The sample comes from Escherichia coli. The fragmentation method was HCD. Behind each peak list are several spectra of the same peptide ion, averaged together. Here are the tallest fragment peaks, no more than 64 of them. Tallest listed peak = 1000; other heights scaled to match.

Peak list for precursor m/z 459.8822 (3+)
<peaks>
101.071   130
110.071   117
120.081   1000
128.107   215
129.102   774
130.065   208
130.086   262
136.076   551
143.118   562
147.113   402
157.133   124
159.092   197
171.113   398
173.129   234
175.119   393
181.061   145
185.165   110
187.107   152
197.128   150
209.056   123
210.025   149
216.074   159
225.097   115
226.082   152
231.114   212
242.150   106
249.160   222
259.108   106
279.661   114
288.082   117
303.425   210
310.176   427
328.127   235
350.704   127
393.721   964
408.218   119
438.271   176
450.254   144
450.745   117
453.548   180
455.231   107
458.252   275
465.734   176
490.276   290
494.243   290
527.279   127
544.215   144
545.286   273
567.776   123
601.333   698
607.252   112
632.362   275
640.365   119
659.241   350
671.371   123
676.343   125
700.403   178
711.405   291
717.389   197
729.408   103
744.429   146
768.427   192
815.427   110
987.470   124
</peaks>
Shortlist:
* QDFGDDVYKYK, probability 99%
Molecular formula: C63H88N14O21; Calculated monoisotopic mass: 1376.6248 Da; Matched intensity: 39%; Residues the ladder does not order: Q1-D2
Identified fragments:
120.081	imm. F
129.102	y1-18
601.333	y4
136.076	imm. Y
310.176	y2
147.113	y1
494.243	y8^2
130.086	y1-17
700.403	y5
465.734	y7^2
438.271	y3
226.082	b2-18
101.071	a1
350.704	y5^2
987.470	y8
567.776	y9^2
408.218	y6^2
288.082	internal-GDD
815.427	y6
455.231	internal-YKY